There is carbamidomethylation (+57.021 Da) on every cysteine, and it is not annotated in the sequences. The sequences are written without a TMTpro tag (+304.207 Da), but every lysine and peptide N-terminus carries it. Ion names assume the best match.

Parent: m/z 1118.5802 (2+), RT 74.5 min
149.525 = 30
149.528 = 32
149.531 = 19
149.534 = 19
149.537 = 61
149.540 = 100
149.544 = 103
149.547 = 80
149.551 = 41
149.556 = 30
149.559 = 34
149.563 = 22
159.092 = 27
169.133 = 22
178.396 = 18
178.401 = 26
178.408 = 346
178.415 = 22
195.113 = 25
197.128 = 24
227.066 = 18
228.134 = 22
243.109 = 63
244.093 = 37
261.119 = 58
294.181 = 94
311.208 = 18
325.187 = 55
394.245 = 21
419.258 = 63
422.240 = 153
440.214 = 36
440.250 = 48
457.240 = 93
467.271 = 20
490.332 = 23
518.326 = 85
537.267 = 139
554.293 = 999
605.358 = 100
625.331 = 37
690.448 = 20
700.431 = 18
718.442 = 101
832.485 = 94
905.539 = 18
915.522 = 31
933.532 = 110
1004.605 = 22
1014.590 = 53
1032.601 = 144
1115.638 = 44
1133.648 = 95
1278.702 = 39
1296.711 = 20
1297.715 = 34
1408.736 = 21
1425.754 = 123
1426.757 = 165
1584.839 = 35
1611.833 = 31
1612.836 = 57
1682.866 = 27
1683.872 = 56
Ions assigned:
159.092	W immonium
169.133	int. PV-CO
195.113	int. PP
197.128	int. PV
228.134	int. IN
243.109	y2-H2O+
244.093	y2-NH3+
261.119	y2+
294.181	int. PPV
325.187	int. PVQ
419.258	b1+
422.240	int. PPVQ
440.214	y4-NH3+
457.240	y4+
490.332	a2+
518.326	b2+
537.267	y5-NH3+
554.293	y5+
605.358	b3+
625.331	y6+
690.448	a4+
700.431	b4-H2O+
718.442	b4+
832.485	b5+
905.539	a6+
915.522	b6-H2O+
933.532	b6+
1004.605	a7+
1014.590	b7-H2O+
1032.601	b7+
1115.638	b8-H2O+
1133.648	b8+
1278.702	b9-H2O+
1296.711	b9+
1408.736	b10-NH3+
1425.754	b10+
1426.757	b10+ M+1
1611.833	b11+
1612.836	b11+ M+1
1682.866	b12+
Likeliest peptide: NVSINTVTYEWAPPVQN
Probability correct: 99%
Precursor error: -1.7 ppm
Bonds covered: 14 of 16
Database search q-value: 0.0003
Protein match: Testin (TES, Q9UGI8)
Location: 103-119
Measured neutral mass: 2235.146 Da
Specificity: one end was not made by the enzyme

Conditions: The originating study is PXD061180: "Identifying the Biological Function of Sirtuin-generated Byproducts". Species: Homo sapiens. Recorded for this sample: strain: HCT116; material: cell lysate; extract: soluble fraction after 48-58 °C heat gradient; multiplexed treatments: water control, O-acetyl-ADP-ribose, ADP-ribose, nicotinamide, NAD, AMP (1 mM each). enzyme=trypsin. Mass spectrometer: Orbitrap Fusion Lumos. Fragmentation method: HCD.